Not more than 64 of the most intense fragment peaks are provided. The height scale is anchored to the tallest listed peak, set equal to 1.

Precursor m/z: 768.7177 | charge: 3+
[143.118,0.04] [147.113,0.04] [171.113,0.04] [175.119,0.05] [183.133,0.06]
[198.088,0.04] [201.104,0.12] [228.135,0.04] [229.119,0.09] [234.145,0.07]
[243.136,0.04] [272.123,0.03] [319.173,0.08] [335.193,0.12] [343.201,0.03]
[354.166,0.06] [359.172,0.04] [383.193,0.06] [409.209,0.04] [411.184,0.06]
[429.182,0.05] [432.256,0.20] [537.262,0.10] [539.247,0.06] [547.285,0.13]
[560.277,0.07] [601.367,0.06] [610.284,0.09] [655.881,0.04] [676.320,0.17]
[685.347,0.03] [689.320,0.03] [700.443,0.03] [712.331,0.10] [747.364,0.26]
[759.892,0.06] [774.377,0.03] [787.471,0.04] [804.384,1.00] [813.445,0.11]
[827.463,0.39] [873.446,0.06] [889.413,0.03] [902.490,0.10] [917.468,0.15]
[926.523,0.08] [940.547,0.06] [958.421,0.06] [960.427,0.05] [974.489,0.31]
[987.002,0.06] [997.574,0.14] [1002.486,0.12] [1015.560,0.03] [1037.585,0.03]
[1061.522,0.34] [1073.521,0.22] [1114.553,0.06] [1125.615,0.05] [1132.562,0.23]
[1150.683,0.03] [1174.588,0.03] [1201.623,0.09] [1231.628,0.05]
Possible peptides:
* LDLSMLEAEAVASGLGAEDLGSR (confidence 0.99)
Mods: none
Precursor error: -0.1 ppm
Matched intensity: 57%
From protein: SART-1 family protein DOT2 (DOT2, Q9LFE0)
Observed mass: 2303.131 Da
Stretches of unproven order: L1-D2, L3-M5, L6-A8, G21-S22
Ion assignments:
| m/z | ion |
|---|---|
| 143.118 | internal AV-28 |
| 171.113 | internal AV |
| 175.119 | y1 |
| 228.135 | internal GLG |
| 229.119 | b2 |
| 243.136 | internal LE |
| 272.123 | internal AEA |
| 319.173 | y3 |
| 432.256 | y4 |
| 547.285 | y5 |
| 560.277 | b5 |
| 676.320 | y6 |
| 747.364 | y7 |
| 804.384 | y8 |
| 873.446 | b8 |
| 917.468 | y9 |
| 974.489 | y10 |
| 1002.486 | b9 |
| 1061.522 | y11 |
| 1073.521 | b10 |
| 1114.553 | y12-18 |
| 1132.562 | y12 |
| 1231.628 | y13 |

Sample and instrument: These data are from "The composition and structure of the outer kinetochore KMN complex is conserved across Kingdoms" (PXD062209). Sample organism: Arabidopsis thaliana. Affinity purification coupled to mass spectrometry in Arabidopsis cell suspension cultures was used to define the composition of the outer kinetochore KMN complex in plants. DSN1, CSM1 (N- and C-terminal GSrhino fusions) and KNL1 (N-terminal fusion) served as baits, each purified in triplicate. Interactors were filtered against a large control AP-MS dataset of non-related baits. The peptides come from proteins digested with trypsin. The instrument in this experiment was Q Exactive.